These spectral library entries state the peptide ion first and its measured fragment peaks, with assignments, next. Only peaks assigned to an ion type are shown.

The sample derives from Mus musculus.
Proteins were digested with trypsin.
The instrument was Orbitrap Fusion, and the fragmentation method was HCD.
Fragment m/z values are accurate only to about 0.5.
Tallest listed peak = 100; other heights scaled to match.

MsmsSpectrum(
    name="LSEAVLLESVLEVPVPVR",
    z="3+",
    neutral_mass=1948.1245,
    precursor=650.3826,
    ions={173.11: (29, "a_2+"), 175.19: (23, "y_1+"), 201.10: (28, "b_2+"), 284.29: (21, "y_5++"), 312.20: (8, "b_3-H2O+"), 330.16: (9, "b_3+"), 371.31: (21, "y_3+"), 401.30: (13, "b_4+"), 500.32: (17, "b_5+"), 567.33: (100, "y_5+"), 568.32: (37, "y_5+ isotope"), 585.43: (12, "a_6+"), 795.53: (27, "y_7+"), 875.17: (17, "y_16++"), 908.74: (28, "y_8+")}
)
Conf.: 99%

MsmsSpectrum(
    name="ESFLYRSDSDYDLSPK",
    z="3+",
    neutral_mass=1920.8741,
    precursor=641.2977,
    ions={120.21: (17, "imm. F"), 129.06: (13, "y_1-H2O+"), 136.14: (25, "imm. Y"), 147.10: (11, "y_1+"), 199.03: (12, "b_2-H2O+"), 216.99: (10, "b_2+"), 226.19: (10, "y_2-H2O+"), 244.12: (52, "y_2+"), 331.16: (21, "y_3+"), 346.07: (12, "b_3-H2O+"), 426.24: (5, "y_4-H2O+"), 444.29: (12, "y_4+"), 445.33: (5, "y_4+ isotope"), 559.34: (15, "y_5+"), 635.42: (7, "prec-H2O+++"), 722.33: (14, "y_6+"), 723.52: (100, "y_12++"), 779.71: (27, "y_13++"), 837.30: (9, "y_7+"), 853.60: (36, "y_14++"), 897.02: (8, "y_15++"), 924.39: (9, "y_8+"), 925.48: (4, "y_8+ isotope"), 1182.38: (8, "b_10-H2O+")}
)
Conf.: 99%